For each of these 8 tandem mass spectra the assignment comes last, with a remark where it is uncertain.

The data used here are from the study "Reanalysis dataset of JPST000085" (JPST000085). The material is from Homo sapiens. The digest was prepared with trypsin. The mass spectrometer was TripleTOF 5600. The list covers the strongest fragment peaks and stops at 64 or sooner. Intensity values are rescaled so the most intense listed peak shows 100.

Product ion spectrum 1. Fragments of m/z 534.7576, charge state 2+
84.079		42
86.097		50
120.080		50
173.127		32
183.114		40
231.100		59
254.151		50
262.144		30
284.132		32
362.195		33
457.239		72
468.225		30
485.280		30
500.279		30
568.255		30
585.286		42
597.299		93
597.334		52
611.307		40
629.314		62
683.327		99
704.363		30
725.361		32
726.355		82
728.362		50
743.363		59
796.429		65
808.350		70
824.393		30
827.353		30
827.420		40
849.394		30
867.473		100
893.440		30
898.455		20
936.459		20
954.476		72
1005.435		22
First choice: none found
Observed mass: 1067.501 Da

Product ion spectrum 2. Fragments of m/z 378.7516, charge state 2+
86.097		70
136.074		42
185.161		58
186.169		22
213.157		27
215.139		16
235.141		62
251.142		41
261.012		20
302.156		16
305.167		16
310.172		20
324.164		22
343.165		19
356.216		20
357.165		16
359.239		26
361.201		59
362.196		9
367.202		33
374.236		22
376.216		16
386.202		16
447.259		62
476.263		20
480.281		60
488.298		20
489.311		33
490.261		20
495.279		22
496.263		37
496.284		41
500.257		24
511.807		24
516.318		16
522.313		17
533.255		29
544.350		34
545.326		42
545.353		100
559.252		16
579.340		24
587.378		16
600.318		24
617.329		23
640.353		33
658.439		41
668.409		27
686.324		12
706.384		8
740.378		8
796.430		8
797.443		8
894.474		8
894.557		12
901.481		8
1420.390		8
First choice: no confident match
Observed mass: 755.489 Da

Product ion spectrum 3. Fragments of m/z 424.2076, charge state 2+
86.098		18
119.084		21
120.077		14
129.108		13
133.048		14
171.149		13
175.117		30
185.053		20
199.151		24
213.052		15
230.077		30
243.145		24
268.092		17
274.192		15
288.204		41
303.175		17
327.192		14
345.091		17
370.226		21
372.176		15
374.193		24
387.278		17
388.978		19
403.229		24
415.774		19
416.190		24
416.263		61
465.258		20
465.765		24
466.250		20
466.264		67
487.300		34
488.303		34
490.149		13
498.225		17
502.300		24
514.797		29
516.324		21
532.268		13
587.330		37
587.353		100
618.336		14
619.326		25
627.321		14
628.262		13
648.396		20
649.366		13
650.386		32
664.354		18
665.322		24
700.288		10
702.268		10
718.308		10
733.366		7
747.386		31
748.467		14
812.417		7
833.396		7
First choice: DNMALQR
Probability: 80%
Close rivals: n/a
Observed mass: 846.401 Da
Peak annotations: imm. L/I 86.098, y1 175.117, b2-NH3 213.052, b2 230.077, y2 303.175, y3 416.263, y4 487.300, y5 618.336

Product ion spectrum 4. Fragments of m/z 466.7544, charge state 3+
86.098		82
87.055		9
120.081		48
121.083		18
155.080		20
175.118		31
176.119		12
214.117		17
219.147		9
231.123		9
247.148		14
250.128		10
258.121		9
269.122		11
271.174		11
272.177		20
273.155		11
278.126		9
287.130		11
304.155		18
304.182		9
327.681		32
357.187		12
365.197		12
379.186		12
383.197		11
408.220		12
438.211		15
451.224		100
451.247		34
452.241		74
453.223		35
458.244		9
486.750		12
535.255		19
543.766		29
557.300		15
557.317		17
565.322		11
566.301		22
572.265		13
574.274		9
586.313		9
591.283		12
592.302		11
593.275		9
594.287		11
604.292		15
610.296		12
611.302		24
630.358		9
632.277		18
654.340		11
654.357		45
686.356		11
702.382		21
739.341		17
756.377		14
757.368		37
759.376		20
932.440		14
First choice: none found
Observed mass: 1397.241 Da

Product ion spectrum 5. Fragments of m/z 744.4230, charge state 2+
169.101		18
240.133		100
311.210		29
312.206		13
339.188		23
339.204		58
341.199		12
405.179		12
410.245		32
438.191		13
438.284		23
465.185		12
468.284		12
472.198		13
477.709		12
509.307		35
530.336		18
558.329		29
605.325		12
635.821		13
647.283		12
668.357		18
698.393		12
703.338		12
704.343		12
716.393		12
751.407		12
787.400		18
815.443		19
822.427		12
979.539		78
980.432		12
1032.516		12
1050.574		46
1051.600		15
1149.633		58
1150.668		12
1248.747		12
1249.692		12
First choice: none found
Observed mass: 1486.831 Da

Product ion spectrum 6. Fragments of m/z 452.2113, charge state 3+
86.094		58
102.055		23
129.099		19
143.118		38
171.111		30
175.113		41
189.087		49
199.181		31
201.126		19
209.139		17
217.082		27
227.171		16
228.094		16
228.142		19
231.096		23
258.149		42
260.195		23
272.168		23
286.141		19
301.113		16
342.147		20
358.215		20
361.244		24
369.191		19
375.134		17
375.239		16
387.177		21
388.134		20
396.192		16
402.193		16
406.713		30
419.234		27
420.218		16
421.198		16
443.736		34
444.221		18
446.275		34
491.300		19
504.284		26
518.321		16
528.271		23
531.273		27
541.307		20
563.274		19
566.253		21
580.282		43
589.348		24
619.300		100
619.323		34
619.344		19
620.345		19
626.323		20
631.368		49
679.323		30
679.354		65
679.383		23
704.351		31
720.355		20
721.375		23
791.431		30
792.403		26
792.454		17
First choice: no reliable match
Observed mass: 1353.612 Da

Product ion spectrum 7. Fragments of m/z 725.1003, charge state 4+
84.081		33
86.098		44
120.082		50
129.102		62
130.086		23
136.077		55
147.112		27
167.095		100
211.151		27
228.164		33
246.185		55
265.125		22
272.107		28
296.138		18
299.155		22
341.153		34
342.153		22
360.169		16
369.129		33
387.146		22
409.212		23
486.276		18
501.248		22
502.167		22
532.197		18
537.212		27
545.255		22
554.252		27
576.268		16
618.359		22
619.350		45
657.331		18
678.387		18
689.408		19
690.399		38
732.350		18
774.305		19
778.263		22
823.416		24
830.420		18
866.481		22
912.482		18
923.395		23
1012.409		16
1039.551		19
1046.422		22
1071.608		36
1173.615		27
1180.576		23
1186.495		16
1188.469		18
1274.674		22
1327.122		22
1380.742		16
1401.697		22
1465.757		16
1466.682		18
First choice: unassigned
Observed mass: 2896.372 Da

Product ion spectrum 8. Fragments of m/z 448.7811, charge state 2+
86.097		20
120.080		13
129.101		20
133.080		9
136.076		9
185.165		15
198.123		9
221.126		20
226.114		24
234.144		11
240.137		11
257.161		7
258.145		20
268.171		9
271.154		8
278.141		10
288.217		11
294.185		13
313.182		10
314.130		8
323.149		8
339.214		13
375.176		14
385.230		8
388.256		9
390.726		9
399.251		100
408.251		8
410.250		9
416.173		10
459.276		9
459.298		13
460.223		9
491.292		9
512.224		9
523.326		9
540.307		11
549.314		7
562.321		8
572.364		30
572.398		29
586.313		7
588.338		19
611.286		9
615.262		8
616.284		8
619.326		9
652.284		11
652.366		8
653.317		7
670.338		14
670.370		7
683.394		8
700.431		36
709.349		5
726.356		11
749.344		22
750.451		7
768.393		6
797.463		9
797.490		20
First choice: VPQLALQK
Probability: 75%
Close rivals: n/a
Observed mass: 895.548 Da
Peak annotations: imm. L/I 86.097, y1-H2O 129.101, y2-H2O 257.161, y2-NH3 258.145, y3 388.256, y7 2+ 399.251, y4 459.298, b5-H2O 491.292, PQLAL internal 523.326, y6 700.431, b7 750.451, y7 797.490